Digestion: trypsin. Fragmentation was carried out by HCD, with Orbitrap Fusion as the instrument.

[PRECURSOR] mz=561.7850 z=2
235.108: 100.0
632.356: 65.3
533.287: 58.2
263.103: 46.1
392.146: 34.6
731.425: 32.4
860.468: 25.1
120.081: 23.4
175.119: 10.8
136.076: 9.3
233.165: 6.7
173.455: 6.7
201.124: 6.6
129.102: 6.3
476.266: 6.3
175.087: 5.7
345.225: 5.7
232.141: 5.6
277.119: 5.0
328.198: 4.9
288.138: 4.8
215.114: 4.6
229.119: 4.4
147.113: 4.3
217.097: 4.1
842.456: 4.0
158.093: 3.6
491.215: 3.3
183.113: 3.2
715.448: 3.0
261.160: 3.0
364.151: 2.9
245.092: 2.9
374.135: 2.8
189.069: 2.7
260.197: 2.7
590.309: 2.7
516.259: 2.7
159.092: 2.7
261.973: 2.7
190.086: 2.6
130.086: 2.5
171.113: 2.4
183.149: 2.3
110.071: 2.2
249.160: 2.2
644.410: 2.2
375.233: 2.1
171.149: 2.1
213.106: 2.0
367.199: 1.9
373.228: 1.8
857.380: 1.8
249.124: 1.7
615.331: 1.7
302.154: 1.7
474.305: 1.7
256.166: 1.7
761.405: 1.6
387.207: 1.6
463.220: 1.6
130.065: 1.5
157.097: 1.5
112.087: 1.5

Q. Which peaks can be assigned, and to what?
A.
112.087 imm. R-NH3
120.081 imm. F
129.102 int. VG-CO
157.097 int. VG
158.093 y1-NH3
171.113 int. IG
175.119 y1
189.069 int. GM
201.124 int. EV-CO
215.114 y2-NH3
229.119 int. EV
232.141 y2
235.108 a2
245.092 b2-H2O
249.124 int. FE-CO
256.166 int. VVG
263.103 b2
277.119 int. FE
288.138 int. VGM
302.154 int. GMI
328.198 y3-NH3
345.225 y3
364.151 a3
374.135 b3-H2O
387.207 int. VVGM
392.146 b3
463.220 a4
476.266 y4
491.215 b4
516.259 y5-NH3
533.287 y5
615.331 y6-NH3
632.356 y6
731.425 y7
842.456 y8-H2O
860.468 y8

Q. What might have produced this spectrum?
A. {"DFEVVGMIGR": 0.99}

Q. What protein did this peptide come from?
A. RNA-binding protein, YhbY family (HMPREF0397_1142, D5RD57), residues 69 to 78.